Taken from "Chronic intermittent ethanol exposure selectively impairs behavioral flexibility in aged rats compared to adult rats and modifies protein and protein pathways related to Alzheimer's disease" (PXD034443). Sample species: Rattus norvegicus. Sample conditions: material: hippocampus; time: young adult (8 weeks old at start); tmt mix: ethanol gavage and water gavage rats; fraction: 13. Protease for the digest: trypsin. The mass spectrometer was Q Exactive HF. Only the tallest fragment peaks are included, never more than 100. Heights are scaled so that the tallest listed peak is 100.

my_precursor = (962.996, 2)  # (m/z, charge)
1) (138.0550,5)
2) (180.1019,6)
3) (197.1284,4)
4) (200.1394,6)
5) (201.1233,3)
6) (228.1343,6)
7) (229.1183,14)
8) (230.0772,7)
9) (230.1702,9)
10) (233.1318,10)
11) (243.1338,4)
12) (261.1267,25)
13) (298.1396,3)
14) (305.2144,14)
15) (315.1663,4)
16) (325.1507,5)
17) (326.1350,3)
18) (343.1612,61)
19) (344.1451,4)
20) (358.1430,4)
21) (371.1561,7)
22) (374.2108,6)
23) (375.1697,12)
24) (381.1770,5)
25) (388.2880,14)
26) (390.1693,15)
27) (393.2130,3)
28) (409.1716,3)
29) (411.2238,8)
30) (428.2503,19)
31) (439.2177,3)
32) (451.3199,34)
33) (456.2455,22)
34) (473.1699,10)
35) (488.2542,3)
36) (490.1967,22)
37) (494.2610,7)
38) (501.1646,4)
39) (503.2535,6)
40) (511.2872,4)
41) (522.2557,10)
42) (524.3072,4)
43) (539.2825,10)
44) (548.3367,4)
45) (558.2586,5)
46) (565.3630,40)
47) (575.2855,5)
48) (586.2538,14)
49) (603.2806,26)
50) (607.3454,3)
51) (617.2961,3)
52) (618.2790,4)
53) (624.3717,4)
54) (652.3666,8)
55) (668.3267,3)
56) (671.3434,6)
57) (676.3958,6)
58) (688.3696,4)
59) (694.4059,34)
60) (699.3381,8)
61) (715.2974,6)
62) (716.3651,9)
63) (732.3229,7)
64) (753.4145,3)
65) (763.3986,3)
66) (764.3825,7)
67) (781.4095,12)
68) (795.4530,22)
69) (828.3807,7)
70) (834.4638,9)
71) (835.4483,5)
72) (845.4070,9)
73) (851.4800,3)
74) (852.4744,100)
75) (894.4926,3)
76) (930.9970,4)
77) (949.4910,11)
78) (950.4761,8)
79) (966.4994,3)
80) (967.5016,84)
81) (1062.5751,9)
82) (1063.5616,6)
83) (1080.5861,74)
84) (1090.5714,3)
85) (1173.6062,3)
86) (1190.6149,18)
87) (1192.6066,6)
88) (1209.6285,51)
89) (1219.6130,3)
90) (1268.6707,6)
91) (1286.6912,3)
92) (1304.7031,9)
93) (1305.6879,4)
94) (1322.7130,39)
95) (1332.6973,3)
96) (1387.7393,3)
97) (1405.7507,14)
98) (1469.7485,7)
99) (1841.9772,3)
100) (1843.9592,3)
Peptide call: LDNLM[+15.9949]LELDGTENK[+304.2071]
Match probability: 99%
Elemental formula: C75[13C]7H138N18[15N]2O30S; Calculated mass: 1923.9784 Da; Explained intensity: 82%; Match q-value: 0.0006; Source protein: Gamma-enolase (Eno2, P07323); Residues: 90-103; Taxon: Rattus norvegicus
Assigned peaks: int NL-CO (200.1394); a(2) (201.1233); int NL (228.1343); b(2) (229.1183); int DN (230.0772); int LM[+15.9949]-CO (233.1318); int LE (243.1338); int LM[+15.9949] (261.1267); cleaved tag (305.2144); a(3) (315.1663); b(3)-H2O (325.1507); b(3)-NH3 (326.1350); b(3) (343.1612); int LM[+15.9949]L (374.2108); int NLM[+15.9949] (375.1697); int M[+15.9949]LE (390.1693); a(4) (428.2503); b(4)-NH3 (439.2177); y(1) (451.3199); b(4) (456.2455); int NLM[+15.9949]L (488.2542); int DNLM[+15.9949] (490.1967); int LM[+15.9949]LE (503.2535); b(5)-CH4SO (539.2825); y(2)-NH3 (548.3367); y(2) (565.3630); a(5) (575.2855); b(5)-NH3 (586.2538); b(5) (603.2806); b(6)-CH4SO (652.3666); y(3)-H2O (676.3958); a(6) (688.3696); y(3) (694.4059); b(6)-NH3 (699.3381); b(6) (716.3651); b(7)-CH4SO (781.4095); y(4) (795.4530); b(7)-NH3 (828.3807); y(5)-H2O (834.4638); y(5)-NH3 (835.4483); b(7) (845.4070); y(5) (852.4744); b(8)-CH4SO (894.4926); precursor-CH4SO 2+ (930.9970); y(6)-H2O (949.4910); y(6)-NH3 (950.4761); y(6) (967.5016); y(7)-H2O (1062.5751); y(7)-NH3 (1063.5616); y(7) (1080.5861); y(8)-NH3 (1192.6066); y(8) (1209.6285); y(9)-H2O (1304.7031); y(9)-NH3 (1305.6879); y(9) (1322.7130); y(10)-CH4SO (1405.7507); y(10) (1469.7485)